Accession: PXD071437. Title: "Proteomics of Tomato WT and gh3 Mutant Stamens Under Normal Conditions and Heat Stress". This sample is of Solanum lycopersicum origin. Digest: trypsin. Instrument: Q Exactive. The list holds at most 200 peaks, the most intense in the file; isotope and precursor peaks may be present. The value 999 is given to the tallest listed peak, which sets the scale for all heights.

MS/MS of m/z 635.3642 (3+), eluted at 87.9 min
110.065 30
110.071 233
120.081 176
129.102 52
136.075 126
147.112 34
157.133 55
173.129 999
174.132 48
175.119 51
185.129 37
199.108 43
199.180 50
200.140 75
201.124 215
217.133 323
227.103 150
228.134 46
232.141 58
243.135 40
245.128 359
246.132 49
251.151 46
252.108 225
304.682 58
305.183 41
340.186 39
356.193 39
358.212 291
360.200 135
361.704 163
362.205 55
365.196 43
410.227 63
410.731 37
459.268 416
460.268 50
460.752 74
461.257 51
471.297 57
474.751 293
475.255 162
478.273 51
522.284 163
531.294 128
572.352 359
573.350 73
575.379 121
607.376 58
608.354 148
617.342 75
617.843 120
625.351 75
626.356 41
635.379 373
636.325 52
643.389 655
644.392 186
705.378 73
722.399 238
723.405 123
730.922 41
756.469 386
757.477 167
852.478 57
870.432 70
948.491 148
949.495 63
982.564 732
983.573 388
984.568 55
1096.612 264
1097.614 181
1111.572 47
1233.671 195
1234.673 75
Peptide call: SIPFLIHNPEIALVQGR
Probability correct: 99%
Elemental formula: C88H142N24O23
Calculated mass: 1903.0680 Da
Precursor error: +1.5 ppm
Cleavages seen: 11 of 16
From protein: glucomannan 4-beta-mannosyltransferase (LOC101245618, A0A3Q7IZC8)
Taxon: Solanum lycopersicum
Stretches of unproven order: S1-I2, P3-I6, P9-E10
Peaks accounted for: Imm-H 110.07; Imm-F 120.08; int. IA-CO 157.13; a2 173.13; a2 iso1 174.13; y1 175.12; int. IA 185.13; int. PE-CO 199.11; int. VQ-CO 200.14; b2 201.12; int. PF-CO 217.13; int. PE 227.10; int. VQ 228.13; y2 232.14; int. EI 243.14; int. PF 245.13; int. PF iso1 246.13; int. IH 251.15; int. HN 252.11; int. PEI 340.19; int. IPF 358.21; y3 360.20; int. IHN 365.20; y4 459.27; y4 iso1 460.27; int. IPFL 471.30; y5 572.35; y5 iso1 573.35; int. PFLIH 608.35; y11²⁺ 617.34; y6 643.39; y6 iso1 644.39; int. PFLIHN 722.40; int. PFLIHN iso1 723.41; y7 756.47; y7 iso1 757.48; y15²⁺ 852.48; y9 982.56; y9 iso1 983.57; y9 iso2 984.57; y10 1096.61; y10 iso1 1097.61; y11 1233.67; y11 iso1 1234.67